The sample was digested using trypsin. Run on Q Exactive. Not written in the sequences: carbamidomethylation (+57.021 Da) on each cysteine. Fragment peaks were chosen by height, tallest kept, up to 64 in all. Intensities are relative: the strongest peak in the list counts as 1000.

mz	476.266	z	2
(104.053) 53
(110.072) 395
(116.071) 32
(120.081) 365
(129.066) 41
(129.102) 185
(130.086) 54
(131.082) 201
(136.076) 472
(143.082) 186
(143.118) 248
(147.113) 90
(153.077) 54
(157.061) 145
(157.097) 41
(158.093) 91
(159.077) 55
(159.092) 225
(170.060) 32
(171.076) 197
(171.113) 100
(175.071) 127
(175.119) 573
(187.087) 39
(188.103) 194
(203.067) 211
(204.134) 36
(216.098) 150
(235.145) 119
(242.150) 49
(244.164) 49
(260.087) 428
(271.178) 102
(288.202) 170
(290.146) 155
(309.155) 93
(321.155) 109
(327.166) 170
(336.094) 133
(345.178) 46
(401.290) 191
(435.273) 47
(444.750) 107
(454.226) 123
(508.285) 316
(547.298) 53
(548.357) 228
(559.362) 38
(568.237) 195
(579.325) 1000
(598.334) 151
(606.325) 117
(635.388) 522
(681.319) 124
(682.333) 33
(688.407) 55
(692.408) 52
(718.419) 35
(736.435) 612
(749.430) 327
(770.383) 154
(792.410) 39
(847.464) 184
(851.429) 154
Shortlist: {"NTTSFIIR": "99%"}
Modified residues: none | Elemental formula: C42H70N12O13 | Backbone bonds with an ion: 6 of 7 | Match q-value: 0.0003 | Neutral mass: 950.517 Da | Order not fixed by the main ion series: N1-T2
Ions assigned: 175.119 -> y1 +R | 288.202 -> y2 +I | 401.290 -> y3 +I | 548.357 -> y4 +F | 635.388 -> y5 +S | 736.435 -> y6 +T | 216.098 -> b2 +NT | 158.093 -> y1-NH3 | 271.178 -> y2-NH3 | 718.419 -> y6-H2O | 188.103 -> a2 | 120.081 -> F immonium
Likely co-fragmented peptide: SDGIAGLYR (2+), giving 203.067 -> b2 | 260.087 -> b3 | 508.285 -> y4 | 579.325 -> y5 | 692.408 -> y6 | 749.430 -> y7